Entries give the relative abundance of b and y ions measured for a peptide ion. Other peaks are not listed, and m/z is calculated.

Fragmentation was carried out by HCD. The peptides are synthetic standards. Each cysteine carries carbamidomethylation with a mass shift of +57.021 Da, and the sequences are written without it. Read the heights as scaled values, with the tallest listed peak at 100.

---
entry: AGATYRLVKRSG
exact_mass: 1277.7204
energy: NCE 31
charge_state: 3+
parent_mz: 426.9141
mz: [129.066, 200.103, 447.267, 489.796, 540.320, 546.336, 575.838, 604.349, 659.420]
rel_int: [9, 1, 3, 11, 29, 1, 40, 100, 2]
ann: ["b2", "b3", "y4", "y8++", "y9++", "y5", "y10++", "y11++", "y6"]

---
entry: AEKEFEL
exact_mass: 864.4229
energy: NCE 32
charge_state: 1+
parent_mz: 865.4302
mz: [201.087, 329.182, 458.225, 605.293, 665.350, 734.336]
rel_int: [10, 20, 100, 40, 24, 30]
ann: ["b2", "b3", "b4", "b5", "y5", "b6"]

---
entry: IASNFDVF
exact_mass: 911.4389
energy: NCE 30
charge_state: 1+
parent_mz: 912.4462
mz: [185.128, 265.155, 272.160, 386.203, 533.272, 648.299, 747.367]
rel_int: [89, 32, 33, 53, 61, 100, 19]
ann: ["b2", "y2", "b3", "b4", "b5", "b6", "b7"]

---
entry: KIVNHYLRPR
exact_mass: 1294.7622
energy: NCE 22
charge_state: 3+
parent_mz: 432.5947
mz: [242.186, 421.243, 478.265, 527.799, 584.341]
rel_int: [3, 12, 11, 100, 99]
ann: ["b2", "y6++", "y7++", "y8++", "y9++"]

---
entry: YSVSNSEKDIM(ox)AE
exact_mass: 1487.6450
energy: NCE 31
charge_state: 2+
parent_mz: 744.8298
mz: [148.060, 219.098, 251.103, 350.171, 366.133, 437.203, 479.217, 505.725, 635.785, 722.339, 851.382, 895.416, 938.414, 1010.443, 1052.456, 1123.527, 1139.489, 1238.557, 1270.562, 1325.589]
rel_int: [52, 70, 100, 9, 47, 11, 5, 8, 8, 24, 16, 4, 28, 29, 25, 35, 71, 16, 9, 10]
ann: ["y1", "y2", "b2", "b3", "y3", "b4", "y4", "b9++", "b11++", "y6", "y7", "b8", "y8", "b9", "y9", "b10", "y10", "y11", "b11", "y12"]

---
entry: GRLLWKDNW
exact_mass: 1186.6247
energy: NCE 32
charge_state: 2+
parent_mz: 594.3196
mz: [205.097, 214.130, 319.140, 327.214, 435.253, 440.298, 492.275, 562.262, 626.377, 748.341, 754.472, 869.499, 983.542]
rel_int: [100, 8, 6, 6, 17, 15, 9, 9, 23, 5, 18, 31, 60]
ann: ["y1", "b2", "y2", "b3", "b7++", "b4", "b8++", "y4", "b5", "y5", "b6", "b7", "b8"]

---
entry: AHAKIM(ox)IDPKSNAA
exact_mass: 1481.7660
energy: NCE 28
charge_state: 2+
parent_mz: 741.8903
mz: [209.103, 280.140, 408.235, 521.319, 561.310, 587.315, 602.324, 604.826, 637.842, 661.848, 668.355, 697.366, 702.342, 706.372, 781.439, 815.426, 896.466, 962.461, 1075.545, 1121.614, 1203.640, 1274.677]
rel_int: [33, 20, 9, 19, 9, 100, 5, 11, 17, 13, 7, 32, 8, 9, 5, 4, 80, 10, 7, 5, 9, 10]
ann: ["b2", "b3", "b4", "b5", "b10++", "y6", "y11++", "b11++", "y12++", "b12++", "b6", "b13++", "y7", "y13++", "b7", "y8", "b8", "y9", "y10", "b10", "y11", "y12"]

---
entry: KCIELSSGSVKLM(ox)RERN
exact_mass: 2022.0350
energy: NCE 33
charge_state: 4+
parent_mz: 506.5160
mz: [133.061, 266.133, 289.133, 289.162, 322.675, 354.534, 366.191, 383.545, 397.213, 402.217, 402.552, 409.707, 417.716, 418.204, 431.563, 460.574, 481.764, 498.268, 531.260, 574.814, 595.316, 603.325, 632.321, 644.344, 646.841, 690.357, 731.376, 746.899, 803.426, 811.420, 818.408]
rel_int: [100, 3, 5, 7, 1, 1, 5, 5, 4, 11, 9, 5, 4, 3, 19, 12, 15, 15, 45, 13, 5, 35, 4, 27, 49, 39, 5, 8, 3, 11, 7]
ann: ["y1", "b4++", "b2", "y2", "b5++", "y8+++", "b6++", "y9+++", "b11+++", "b3", "y10+++", "b7++", "y6++", "y3", "y11+++", "y12+++", "y7++", "y13+++", "b4", "y9++", "b11++", "y10++", "y16+++", "b5", "y11++", "y12++", "b6", "y13++", "b14++", "y14++", "b7"]

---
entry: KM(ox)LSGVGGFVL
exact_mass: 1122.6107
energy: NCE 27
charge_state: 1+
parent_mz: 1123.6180
mz: [276.138, 389.222, 476.254, 533.275, 632.344, 648.372, 689.365, 735.404, 746.387, 848.488, 893.455, 992.523, 995.523]
rel_int: [4, 7, 15, 8, 55, 8, 19, 12, 12, 15, 58, 100, 10]
ann: ["b2", "b3", "b4", "b5", "b6", "y7", "b7", "y8", "b8", "y9", "b9", "b10", "y10"]

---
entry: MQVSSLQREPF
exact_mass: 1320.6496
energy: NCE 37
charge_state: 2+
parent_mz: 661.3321
mz: [166.086, 260.106, 263.139, 359.175, 548.283, 676.341, 789.425, 876.457, 963.489, 1059.525, 1062.558]
rel_int: [59, 94, 46, 10, 17, 16, 13, 24, 100, 10, 81]
ann: ["y1", "b2", "y2", "b3", "y4", "y5", "y6", "y7", "y8", "b9", "y9"]